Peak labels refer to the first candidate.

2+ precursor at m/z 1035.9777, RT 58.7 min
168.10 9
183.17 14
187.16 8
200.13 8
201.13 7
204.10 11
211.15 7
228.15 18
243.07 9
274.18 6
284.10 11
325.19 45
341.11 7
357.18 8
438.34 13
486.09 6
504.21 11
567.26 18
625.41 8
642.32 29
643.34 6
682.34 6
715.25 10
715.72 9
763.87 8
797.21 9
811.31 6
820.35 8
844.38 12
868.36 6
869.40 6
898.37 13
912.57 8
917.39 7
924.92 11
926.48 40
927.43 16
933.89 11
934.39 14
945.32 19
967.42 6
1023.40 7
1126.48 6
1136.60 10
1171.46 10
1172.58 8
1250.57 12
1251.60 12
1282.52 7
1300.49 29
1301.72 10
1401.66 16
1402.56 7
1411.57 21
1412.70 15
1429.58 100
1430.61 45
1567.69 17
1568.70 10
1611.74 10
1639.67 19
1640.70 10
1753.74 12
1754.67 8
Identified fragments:
b2-H2O: 183.17
a3: 274.18
b3-H2O: 284.10
b5-H2O: 486.09
b5: 504.21
y6: 642.32
y6 isotope: 643.34
b13 2+: 715.25
b14 2+: 763.87
b15-H2O 2+: 811.31
b15 2+: 820.35
b8: 844.38
b16-H2O 2+: 868.36
a9: 917.39
b17 2+: 933.89
b9: 945.32
y10: 1126.48
b11: 1171.46
b11 isotope: 1172.58
b12-H2O: 1282.52
b12: 1300.49
b13-H2O: 1411.57
b13-H2O isotope: 1412.70
b13: 1429.58
b13 isotope: 1430.61
y14: 1567.69
y14 isotope: 1568.70
a15: 1611.74
b15: 1639.67
b15 isotope: 1640.70
b16: 1753.74
b16 isotope: 1754.67
Top hit: EATSDPSRTPEEEPLNLEG
Confidence in the match: 99%
Lower-ranked matches: none in contention
Molecular formula: C85H135N23O37
Precursor mass error: +0.9 ppm
Backbone bonds with an ion: 10 of 18
Protein: Tensin-1 (TNS1, Q9HBL0)
Precursor neutral mass: 2069.941 Da
Cleavage: one end was not made by the enzyme

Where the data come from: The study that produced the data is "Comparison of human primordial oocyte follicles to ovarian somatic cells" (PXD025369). The sample analysed here came from Homo sapiens. Sample conditions: clinical group: ovarian surgery patients. The protease used was trypsin. Spectra from Orbitrap Eclipse, fragmentation method HCD. Fragment m/z values are accurate only to about 0.5.